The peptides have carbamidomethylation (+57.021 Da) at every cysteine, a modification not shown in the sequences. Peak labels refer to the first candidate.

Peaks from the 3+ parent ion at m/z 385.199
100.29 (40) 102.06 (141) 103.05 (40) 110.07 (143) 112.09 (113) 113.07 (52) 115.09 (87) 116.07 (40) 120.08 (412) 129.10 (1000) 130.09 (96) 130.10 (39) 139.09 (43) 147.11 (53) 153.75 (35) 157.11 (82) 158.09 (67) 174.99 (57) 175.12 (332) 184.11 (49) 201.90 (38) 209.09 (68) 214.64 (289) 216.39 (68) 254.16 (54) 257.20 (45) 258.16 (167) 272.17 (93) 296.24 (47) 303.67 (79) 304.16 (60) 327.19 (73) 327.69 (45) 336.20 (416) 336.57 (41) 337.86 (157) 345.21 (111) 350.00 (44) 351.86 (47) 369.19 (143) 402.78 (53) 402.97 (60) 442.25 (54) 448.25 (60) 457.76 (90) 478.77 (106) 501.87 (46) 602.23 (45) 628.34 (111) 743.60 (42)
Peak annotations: nothing assigned
Peptide matches: unknown
Measured neutral mass: 1152.575 Da

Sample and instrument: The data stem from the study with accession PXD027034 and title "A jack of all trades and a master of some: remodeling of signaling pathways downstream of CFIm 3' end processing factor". Sample: Homo sapiens. Sample conditions: material: cultured cells (cell line). Analysis was carried out on Q Exactive HF.